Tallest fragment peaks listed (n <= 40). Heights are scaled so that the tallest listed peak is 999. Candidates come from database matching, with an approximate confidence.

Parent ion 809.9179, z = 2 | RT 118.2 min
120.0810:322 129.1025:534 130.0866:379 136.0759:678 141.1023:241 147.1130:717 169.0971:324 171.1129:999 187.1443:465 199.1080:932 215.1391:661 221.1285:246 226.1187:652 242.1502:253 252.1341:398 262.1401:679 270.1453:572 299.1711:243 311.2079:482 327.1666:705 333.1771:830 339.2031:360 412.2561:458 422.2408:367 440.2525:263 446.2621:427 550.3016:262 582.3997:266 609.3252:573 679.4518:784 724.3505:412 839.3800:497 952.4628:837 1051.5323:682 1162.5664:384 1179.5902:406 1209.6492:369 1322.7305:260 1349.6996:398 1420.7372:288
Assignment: TPAGLQVLN[Deamidated]DYLADK [almost certain]
Mods: deamidation on N9
Elemental formula: C72H115N17O25
Monoisotopic mass: 1617.8250 Da
Precursor error: -2.3 ppm
Share of listed intensity explained: 80%
Backbone bonds with an ion: 13 of 14
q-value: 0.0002
Precursor neutral mass: 1617.821 Da
Order not fixed by the main ion series: T1-P2
Marked peaks: 171.1129: a2, 199.1080: b2, 952.4628: y8, 333.1771: y3, 147.1130: y1, 327.1666: b4, 1051.5323: y9, 262.1401: y2, 136.0759: immonium Y, 226.1187: internal-PAG, 609.3252: y5, 270.1453: b3, 129.1025: y1-H2O, 839.3800: y7, 412.2561: a5, 446.2621: y4, 724.3505: y6, 1179.5902: y10, 1349.6996: y12, 252.1341: b3-H2O, 1162.5664: y10-NH3, 130.0866: y1-NH3, 422.2408: b5-H2O, 339.2031: internal-PAGL, 169.0971: internal-PA, 1420.7372: y13, 440.2525: b5, 550.3016: b6-H2O, 242.1502: a3, 299.1711: a4, 141.1023: internal-PA-CO

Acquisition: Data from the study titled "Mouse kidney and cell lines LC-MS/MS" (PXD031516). This sample is of Mus musculus origin. Sample details: genotype: wild type. Proteins were proteolysed with trypsin. Precursor fragmentation: HCD.